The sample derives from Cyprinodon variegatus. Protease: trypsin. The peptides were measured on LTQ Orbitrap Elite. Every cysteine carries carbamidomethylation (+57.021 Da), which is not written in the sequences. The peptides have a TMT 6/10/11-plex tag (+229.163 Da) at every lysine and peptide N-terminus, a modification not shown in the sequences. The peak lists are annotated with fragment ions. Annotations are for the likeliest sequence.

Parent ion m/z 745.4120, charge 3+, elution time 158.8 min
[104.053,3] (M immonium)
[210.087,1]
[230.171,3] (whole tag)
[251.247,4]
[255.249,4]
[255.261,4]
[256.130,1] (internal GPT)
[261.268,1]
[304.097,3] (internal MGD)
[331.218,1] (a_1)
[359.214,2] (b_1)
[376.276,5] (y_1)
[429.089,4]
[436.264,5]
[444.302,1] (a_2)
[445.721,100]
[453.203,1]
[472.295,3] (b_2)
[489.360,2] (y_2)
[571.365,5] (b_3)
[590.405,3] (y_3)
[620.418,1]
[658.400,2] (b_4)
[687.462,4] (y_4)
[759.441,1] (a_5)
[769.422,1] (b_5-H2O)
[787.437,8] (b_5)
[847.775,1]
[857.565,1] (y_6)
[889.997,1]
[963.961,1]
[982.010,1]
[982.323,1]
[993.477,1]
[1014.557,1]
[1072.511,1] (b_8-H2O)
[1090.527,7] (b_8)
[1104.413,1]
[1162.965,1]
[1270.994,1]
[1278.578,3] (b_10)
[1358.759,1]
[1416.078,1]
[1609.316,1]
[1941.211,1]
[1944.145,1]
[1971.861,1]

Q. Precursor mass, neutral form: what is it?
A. Neutral mass: 2233.214 Da; formula: (m/z − 1.00728) × 3.

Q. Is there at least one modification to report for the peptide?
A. Negative.

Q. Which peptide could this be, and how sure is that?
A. EIVSEMGDMGVLGPTIK
Confidence: 0.99

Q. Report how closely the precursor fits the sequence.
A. The theoretical value, m/z 745.4107, yields a relative error of +1.7 ppm.

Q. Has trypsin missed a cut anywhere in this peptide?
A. None.

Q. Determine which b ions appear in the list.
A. b1, b2, b3, b4, b5, b8 and b10.